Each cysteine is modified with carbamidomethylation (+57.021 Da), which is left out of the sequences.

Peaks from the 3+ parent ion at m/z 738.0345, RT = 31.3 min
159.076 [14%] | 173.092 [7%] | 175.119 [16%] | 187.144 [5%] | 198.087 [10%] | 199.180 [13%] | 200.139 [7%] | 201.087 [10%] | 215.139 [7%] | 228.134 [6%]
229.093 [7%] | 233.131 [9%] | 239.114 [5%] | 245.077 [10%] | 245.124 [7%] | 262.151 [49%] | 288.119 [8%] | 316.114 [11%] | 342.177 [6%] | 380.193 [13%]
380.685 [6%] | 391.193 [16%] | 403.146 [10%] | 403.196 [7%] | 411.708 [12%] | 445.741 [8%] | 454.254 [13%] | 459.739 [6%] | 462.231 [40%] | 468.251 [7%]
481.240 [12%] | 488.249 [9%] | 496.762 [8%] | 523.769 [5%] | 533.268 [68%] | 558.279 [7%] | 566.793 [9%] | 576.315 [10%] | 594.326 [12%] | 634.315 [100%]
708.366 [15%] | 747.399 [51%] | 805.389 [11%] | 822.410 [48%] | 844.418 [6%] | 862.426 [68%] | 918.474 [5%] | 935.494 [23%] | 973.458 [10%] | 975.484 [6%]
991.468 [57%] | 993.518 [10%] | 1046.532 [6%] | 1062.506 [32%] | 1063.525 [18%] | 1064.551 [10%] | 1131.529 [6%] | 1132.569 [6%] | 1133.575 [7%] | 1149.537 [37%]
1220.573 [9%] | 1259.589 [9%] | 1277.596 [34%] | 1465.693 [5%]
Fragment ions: 175.12 (y1), 262.15 (y2), 391.19 (y3), 462.23 (y4), 533.27 (y5), 634.32 (y6), 747.40 (y7), 862.43 (y8), 991.47 (y9), 1062.51 (y10), 1149.54 (y11), 1220.57 (y12), 1277.60 (y13), 380.19 (b3), 481.24 (b4), 594.33 (b5), 708.37 (b6), 822.41 (b7), 411.71 (b7^2), 935.49 (b8), 468.25 (b8^2), 496.76 (b9^2), 1465.69 (b14), 245.12 (y2-17), 844.42 (y8-18), 973.46 (y9-18), 1131.53 (y11-18), 1259.59 (y13-18), 576.32 (b5-18), 805.39 (b7-17), 403.20 (b7-17^2), 918.47 (b8-17), 459.74 (b8-17^2), 975.48 (b9-17), 488.25 (b9-17^2), 1046.53 (b10-17), 523.77 (b10-17^2), 1132.57 (b11-18), 566.79 (b11-18^2), 215.14 (a2), 159.08 (internal AS), 173.09 (internal TA), 200.14 (internal IN-28), 201.09 (internal AE), 228.13 (internal IN), 229.09 (internal NN), 239.11 (internal HT), 245.08 (internal EN[Deamidated]), 288.12 (internal SAE), 316.11 (internal AEN[Deamidated]), 342.18 (internal INN), 403.15 (internal SAEN[Deamidated]), 1133.58 (b11-18+i)
Assignment: LEHTINNLGASAEN[Deamidated]LTAAESR 0.99
PTMs: deamidation on N14
Formula: C91H150N28O36
Calculated monoisotopic mass: 2211.0768 Da
Precursor error: +2.2 ppm
Taxon: Thermoclostridium stercorarium
Neutral mass: 2211.082 Da
Order not fixed by the main ion series: L1-H3

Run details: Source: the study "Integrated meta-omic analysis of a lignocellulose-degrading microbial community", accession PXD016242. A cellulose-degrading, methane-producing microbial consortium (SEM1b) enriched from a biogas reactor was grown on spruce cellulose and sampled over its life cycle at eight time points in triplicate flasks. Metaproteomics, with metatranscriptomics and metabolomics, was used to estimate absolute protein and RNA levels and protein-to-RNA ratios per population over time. The sample: organism: SEM1b microbial consortium (Ruminiclostridium thermocellum, Coprothermobacter proteolyticus, Methanothermobacter thermautotrophicus and others); material: cells from culture; medium: spruce cellulose medium; time: 23 h. Peptides were generated by digestion with trypsin. Acquisition details: instrument Q Exactive, fragmentation HCD.